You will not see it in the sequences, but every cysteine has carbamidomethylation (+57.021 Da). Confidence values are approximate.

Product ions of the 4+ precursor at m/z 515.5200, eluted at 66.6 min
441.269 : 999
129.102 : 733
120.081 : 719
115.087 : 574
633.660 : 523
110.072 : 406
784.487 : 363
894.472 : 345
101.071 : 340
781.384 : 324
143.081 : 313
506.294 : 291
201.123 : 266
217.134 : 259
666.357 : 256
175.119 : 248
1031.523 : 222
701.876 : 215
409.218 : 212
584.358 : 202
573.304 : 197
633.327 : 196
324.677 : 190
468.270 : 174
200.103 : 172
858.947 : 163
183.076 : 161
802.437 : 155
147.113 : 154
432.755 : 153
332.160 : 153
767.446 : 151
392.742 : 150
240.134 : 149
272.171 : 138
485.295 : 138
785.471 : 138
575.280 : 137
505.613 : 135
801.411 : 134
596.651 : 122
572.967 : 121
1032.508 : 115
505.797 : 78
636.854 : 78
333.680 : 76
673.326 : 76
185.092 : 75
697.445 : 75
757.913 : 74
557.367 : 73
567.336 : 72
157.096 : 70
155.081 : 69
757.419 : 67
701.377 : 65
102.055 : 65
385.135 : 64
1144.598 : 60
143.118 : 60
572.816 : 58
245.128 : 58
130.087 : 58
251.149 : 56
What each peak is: 175.119 (y_1+) | 409.218 (y_3+) | 666.357 (y_5+) | 333.680 (y_5++) | 781.384 (y_6+) | 894.472 (y_7+) | 1031.523 (y_8+) | 1144.598 (y_9+) | 572.816 (y_9++) | 636.854 (y_10++) | 701.377 (y_11++) | 757.913 (y_12++) | 505.613 (y_12+++) | 858.947 (y_14++) | 572.967 (y_14+++) | 596.651 (y_15+++) | 143.081 (b_2+) | 324.677 (y_5-H2O++) | 115.087 (a_2+) | 101.071 (imm. Q) | 102.055 (imm. E) | 110.072 (imm. H) | 120.081 (imm. F) | 573.304 (y_14+++ isotope) | 701.876 (y_11++ isotope)
Best candidate: AAQASDLEKIHLDEKSFR with an M+1 precursor
Probability correct: 90%
Matched intensity: 44% | Protein: Transaldolase (TALDO1, P37837)

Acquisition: Sample from Homo sapiens. The sample: material: peripheral blood mononuclear cells; treatment: inflammatory stimulation plus dexamethasone; extract: cytoplasmic proteins. Proteolysis: trypsin. Peptides were fragmented with HCD.